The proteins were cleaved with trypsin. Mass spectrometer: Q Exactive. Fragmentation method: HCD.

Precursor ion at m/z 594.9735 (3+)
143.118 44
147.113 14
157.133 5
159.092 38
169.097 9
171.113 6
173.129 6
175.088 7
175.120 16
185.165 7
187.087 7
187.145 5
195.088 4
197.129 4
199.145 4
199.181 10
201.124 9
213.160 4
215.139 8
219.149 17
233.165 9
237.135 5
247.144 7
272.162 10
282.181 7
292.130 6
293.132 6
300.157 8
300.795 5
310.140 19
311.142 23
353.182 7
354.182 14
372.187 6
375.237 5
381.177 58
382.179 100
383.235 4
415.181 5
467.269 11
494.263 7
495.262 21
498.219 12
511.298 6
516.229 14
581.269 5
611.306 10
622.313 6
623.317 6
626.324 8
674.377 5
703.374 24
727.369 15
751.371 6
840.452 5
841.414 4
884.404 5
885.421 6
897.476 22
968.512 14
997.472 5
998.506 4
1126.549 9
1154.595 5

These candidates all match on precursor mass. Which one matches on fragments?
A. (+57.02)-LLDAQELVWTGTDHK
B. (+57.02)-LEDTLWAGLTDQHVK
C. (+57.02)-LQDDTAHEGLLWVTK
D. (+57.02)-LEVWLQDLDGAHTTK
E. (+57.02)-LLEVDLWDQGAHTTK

Best fit: B

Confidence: highly likely
Peaks accounted for:
| m/z | ion |
|---|---|
| 147.113 | y1 |
| 383.235 | y3 |
| 511.298 | y4 |
| 626.324 | y5 |
| 727.369 | y6 |
| 840.452 | y7 |
| 897.476 | y8 |
| 968.512 | y9 |
| 1154.595 | y10 |
| 171.113 | b1 |
| 300.157 | b2 |
| 415.181 | b3 |
| 516.229 | b4 |
| 494.263 | y4-NH3 |
| 498.219 | b4-H2O |
| 611.306 | b5-H2O |
| 143.118 | a1 |
| 272.162 | a2 |
| 159.092 | Imm-W |